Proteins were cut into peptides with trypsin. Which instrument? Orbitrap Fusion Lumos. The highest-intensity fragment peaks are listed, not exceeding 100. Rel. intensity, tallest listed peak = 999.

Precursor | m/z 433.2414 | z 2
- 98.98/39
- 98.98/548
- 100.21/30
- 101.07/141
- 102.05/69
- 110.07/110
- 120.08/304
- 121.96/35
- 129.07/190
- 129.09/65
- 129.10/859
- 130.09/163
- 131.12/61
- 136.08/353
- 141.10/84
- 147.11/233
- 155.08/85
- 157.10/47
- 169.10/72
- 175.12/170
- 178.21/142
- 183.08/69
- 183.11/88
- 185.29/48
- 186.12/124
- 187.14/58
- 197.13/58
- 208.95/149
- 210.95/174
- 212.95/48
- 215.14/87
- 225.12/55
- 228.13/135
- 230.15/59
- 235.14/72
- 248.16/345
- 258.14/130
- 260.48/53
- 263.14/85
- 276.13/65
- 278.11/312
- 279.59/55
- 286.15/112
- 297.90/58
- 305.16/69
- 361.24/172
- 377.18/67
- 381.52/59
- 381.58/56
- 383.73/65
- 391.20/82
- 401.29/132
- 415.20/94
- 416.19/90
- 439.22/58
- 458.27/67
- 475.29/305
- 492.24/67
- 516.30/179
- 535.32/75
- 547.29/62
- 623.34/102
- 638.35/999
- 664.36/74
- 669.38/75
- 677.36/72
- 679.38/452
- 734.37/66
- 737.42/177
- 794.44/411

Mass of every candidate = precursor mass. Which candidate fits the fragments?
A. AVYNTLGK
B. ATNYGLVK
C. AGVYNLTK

C, peptide AGVYNLTK.

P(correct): 99%
Marked peaks: 147.11 -> y1 +K, 248.16 -> y2 +T, 361.24 -> y3 +L, 475.29 -> y4 +N, 638.35 -> y5 +Y, 737.42 -> y6 +V, 794.44 -> y7 +G, 129.07 -> b2 +AG, 228.13 -> b3 +V, 391.20 -> b4 +Y, 129.10 -> y1-H2O, 130.09 -> y1-NH3, 230.15 -> y2-H2O, 101.07 -> a2, 492.24 -> internal-YNLT, 136.08 -> imm(Y)